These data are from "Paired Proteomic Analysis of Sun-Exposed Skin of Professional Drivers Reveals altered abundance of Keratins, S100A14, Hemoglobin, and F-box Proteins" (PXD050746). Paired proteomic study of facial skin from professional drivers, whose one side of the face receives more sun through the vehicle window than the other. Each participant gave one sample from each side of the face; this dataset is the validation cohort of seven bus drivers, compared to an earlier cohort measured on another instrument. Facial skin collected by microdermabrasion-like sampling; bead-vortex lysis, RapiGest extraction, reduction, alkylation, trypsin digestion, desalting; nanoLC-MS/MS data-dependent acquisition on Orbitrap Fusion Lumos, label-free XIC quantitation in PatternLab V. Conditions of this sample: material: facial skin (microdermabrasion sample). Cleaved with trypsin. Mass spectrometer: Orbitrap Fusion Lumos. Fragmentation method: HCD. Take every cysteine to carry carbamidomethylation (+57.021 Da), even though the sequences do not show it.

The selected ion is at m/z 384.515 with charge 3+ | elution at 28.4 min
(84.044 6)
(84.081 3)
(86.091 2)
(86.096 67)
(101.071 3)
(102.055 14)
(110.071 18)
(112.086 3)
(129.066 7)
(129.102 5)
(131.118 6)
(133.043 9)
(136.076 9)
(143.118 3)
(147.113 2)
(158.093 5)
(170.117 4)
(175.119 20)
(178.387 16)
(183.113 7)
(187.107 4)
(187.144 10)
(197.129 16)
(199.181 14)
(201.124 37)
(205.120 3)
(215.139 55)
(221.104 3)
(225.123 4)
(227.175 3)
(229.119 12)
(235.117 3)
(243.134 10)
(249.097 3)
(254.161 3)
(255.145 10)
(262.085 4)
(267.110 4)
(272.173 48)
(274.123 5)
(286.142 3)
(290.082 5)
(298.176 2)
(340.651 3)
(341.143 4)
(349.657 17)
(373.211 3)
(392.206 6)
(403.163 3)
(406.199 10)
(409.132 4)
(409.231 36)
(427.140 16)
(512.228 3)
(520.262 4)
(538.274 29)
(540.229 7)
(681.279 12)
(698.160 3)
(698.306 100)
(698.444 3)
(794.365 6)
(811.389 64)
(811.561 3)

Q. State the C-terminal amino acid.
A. R, that is, arginine.

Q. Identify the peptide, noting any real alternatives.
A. [Delta:H(2)C(2)]-GHEM[Oxidation]SPQAPR - 0.85 or anything else - 0.15

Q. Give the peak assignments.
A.
175.119 y1 +R
272.173 y2 +P
84.044 b1 +[Delta:H(2)C(2)]-G
221.104 b2 +H
249.097 b4²⁺ +EM[Oxidation]
681.279 b6 +SP
341.143 b6²⁺
158.093 y1-NH3
254.161 y2-H2O
255.145 y2-NH3
101.071 imm. Q
102.055 imm. E
110.071 imm. H
112.086 imm. R-NH3

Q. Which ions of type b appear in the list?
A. b1, b2, b4 and b6.

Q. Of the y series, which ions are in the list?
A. y1 and y2.